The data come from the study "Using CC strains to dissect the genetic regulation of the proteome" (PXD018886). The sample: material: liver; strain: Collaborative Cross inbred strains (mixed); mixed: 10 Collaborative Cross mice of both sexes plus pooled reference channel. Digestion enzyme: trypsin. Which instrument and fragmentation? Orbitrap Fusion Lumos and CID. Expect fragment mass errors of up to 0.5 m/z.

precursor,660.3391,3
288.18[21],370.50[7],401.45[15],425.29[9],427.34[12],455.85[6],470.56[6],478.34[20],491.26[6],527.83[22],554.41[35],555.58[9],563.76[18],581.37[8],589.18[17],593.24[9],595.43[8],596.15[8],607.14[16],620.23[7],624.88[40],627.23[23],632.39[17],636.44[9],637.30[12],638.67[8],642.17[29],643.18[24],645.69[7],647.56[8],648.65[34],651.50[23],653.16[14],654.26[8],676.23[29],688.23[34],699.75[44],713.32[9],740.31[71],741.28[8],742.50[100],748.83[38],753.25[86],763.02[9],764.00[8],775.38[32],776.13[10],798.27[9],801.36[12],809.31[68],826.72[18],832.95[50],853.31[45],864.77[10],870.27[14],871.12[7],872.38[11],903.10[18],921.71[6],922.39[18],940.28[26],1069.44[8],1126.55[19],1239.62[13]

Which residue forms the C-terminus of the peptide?
Arginine, symbol R.

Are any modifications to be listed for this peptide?
Yes, record a TMT 6/10/11-plex tag on the N-terminus.

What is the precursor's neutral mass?
Take the m/z, subtract 1.00728, multiply what remains by 3, and you get 1977.995 Da.

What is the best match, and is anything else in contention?
[TMT6plex]-SYFPESWLWEIHR
Assignment confidence: 99%

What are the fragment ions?
- y3, 425.29
- y6++, 427.34
- b6++, 470.56
- y4, 554.41
- y4 isotope, 555.58
- y8++ or b7++, 563.76
- b8++, 620.23
- b3, 627.23
- b9++, 713.32
- y5, 740.31
- y5 isotope, 741.28
- b5 or y6, 853.31
- b12++, 903.10
- b6-H2O, 922.39
- b6, 940.28
- y8 or b7, 1126.55
- b8, 1239.62

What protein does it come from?
Complement C5 (C5, P06684), residues 771 to 783.

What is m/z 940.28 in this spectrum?
Ion: b6. m/z: 940.28. Corresponds to the first 6 residues (SYFPES), charge 1+.